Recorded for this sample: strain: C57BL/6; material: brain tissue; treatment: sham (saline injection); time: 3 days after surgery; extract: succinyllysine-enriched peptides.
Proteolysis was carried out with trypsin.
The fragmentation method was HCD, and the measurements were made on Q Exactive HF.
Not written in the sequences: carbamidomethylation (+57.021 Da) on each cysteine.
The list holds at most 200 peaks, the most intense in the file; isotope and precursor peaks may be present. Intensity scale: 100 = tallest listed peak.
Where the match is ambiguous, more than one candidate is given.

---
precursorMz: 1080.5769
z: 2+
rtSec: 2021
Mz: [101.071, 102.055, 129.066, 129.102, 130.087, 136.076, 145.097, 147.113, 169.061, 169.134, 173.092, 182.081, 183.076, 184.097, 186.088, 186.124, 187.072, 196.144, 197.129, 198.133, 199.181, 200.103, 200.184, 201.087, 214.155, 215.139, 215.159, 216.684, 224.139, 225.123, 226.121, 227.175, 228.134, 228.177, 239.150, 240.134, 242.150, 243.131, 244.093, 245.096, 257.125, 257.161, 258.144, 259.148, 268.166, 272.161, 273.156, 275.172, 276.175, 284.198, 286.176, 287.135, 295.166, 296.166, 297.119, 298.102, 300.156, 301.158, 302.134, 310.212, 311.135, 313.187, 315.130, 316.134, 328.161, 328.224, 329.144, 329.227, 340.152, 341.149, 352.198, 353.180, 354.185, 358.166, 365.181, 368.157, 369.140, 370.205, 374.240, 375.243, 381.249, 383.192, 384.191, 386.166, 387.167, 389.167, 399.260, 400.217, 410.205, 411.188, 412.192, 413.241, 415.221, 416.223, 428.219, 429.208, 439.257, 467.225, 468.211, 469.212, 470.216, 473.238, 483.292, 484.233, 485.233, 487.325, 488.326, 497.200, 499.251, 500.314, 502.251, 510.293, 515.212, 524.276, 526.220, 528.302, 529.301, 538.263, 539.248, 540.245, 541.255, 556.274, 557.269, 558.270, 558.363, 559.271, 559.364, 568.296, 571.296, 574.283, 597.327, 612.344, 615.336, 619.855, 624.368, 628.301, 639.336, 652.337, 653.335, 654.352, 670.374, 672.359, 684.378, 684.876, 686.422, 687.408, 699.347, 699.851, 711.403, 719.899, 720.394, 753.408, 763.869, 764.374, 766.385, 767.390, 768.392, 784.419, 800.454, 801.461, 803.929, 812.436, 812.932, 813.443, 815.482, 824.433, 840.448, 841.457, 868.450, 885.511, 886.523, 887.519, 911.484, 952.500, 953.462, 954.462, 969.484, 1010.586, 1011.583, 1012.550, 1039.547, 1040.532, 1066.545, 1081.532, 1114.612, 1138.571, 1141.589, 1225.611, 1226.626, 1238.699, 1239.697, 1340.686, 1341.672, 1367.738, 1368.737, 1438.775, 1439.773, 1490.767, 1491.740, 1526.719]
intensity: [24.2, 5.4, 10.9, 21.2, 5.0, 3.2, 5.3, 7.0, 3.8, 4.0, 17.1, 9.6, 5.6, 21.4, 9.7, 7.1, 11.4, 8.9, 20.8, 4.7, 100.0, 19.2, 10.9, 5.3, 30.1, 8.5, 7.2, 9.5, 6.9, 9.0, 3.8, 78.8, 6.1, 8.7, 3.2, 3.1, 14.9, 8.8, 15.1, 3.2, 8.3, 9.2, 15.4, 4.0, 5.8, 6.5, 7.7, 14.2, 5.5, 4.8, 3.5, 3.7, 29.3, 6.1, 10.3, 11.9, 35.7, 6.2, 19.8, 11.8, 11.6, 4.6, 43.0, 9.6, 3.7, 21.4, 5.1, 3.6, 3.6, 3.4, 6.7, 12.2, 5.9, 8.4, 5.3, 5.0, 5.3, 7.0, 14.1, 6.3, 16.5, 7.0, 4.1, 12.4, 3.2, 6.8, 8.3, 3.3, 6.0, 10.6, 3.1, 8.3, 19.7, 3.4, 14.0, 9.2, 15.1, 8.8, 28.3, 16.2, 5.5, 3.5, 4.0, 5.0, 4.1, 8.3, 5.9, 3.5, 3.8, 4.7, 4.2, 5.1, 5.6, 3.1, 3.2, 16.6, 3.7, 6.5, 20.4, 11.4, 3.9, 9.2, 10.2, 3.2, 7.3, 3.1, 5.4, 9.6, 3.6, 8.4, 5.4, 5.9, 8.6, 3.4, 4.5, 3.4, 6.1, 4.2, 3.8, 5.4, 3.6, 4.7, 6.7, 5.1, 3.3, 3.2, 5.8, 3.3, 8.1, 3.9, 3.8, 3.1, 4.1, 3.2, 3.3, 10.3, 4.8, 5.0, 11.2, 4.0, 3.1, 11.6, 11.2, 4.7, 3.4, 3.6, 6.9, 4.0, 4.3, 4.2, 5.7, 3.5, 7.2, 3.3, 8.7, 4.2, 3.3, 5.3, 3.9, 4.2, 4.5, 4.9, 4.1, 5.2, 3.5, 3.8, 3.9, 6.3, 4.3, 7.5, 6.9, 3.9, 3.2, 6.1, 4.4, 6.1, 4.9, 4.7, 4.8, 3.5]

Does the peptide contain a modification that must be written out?
Yes. Mods: succinylation on K11.

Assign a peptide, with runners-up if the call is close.
IITAESGKPLK(succ)EAQGEILY
Certainty: high, 90%
Alternatives: none close

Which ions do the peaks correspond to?
101.071 -> immonium Q | 102.055 -> immonium E | 136.076 -> immonium Y | 182.081 -> y1 | 199.181 -> a2 | 200.184 -> a2 isotope | 227.175 -> b2 | 228.177 -> b2 isotope | 257.125 -> internal AQG | 268.166 -> internal ITA-H2O | 273.156 -> internal SGK | 286.176 -> internal ITA | 295.166 -> y2 | 296.166 -> y2 isotope | 297.119 -> internal QGE-H2O | 300.156 -> internal GEI | 301.158 -> internal GEI isotope | 302.134 -> internal TAE | 310.212 -> b3-H2O | 311.135 -> internal EAQ-H2O | 315.130 -> internal QGE | 316.134 -> internal QGE isotope | 328.224 -> b3 | 329.144 -> internal EAQ | 329.227 -> b3 isotope | 370.205 -> internal SGKP | 381.249 -> b4-H2O | 386.166 -> internal EAQG | 387.167 -> internal EAQG isotope | 389.167 -> internal TAES | 399.260 -> b4 | 413.241 -> internal GEIL | 415.221 -> internal ITAE | 416.223 -> internal ITAE isotope | 439.257 -> internal PLK(succ) | 510.293 -> b5-H2O | 528.302 -> b5 | 529.301 -> b5 isotope | 568.296 -> internal PLK(succ)E | 597.327 -> b6-H2O | 615.336 -> b6 | 619.855 -> b11++ | 639.336 -> internal PLK(succ)EA | 654.352 -> b7-H2O | 672.359 -> b7 | 684.378 -> b12++ | 684.876 -> b12++ isotope | 719.899 -> b13++ | 767.390 -> internal PLK(succ)EAQ | 768.392 -> internal PLK(succ)EAQ isotope | 800.454 -> b8 | 801.461 -> b8 isotope | 803.929 -> b15-NH3++ | 812.436 -> b15++ | 812.932 -> b15++ isotope | 868.450 -> b16-NH3++ | 1010.586 -> b10 | 1011.583 -> b10 isotope | 1238.699 -> b11 | 1239.697 -> b11 isotope | 1367.738 -> b12 | 1368.737 -> b12 isotope | 1438.775 -> b13 | 1439.773 -> b13 isotope

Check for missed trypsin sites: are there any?
Zero missed sites.